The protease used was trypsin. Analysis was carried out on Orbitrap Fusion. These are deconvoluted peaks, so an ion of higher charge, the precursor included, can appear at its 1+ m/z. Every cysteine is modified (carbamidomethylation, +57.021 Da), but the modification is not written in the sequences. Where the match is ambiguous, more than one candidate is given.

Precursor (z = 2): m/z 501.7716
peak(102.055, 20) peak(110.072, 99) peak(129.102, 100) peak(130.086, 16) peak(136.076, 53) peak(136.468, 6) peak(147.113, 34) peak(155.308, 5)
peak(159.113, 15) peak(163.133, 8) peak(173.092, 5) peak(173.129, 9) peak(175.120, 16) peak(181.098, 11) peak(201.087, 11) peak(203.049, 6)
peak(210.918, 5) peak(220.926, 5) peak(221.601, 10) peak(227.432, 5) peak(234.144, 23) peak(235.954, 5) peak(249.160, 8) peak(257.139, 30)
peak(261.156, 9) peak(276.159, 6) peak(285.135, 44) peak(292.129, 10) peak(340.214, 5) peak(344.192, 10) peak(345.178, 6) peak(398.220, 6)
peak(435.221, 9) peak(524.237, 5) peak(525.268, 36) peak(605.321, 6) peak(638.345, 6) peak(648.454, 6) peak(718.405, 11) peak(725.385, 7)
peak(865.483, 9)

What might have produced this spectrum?
HFIAVSSNK (99%)

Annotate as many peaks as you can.
110.072 is imm H; 129.102 is y1-H2O; 130.086 is y1-NH3; 147.113 is y1; 257.139 is a2; 261.156 is y2; 285.135 is b2; 345.178 is internal AVSS; 398.220 is b3; 435.221 is y4; 605.321 is y6; 718.405 is y7; 865.483 is y8

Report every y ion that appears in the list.
y1, y2, y4, y6, y7 and y8.

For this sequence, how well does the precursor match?
The m/z calculates to 501.7720, so the error is -0.8 ppm.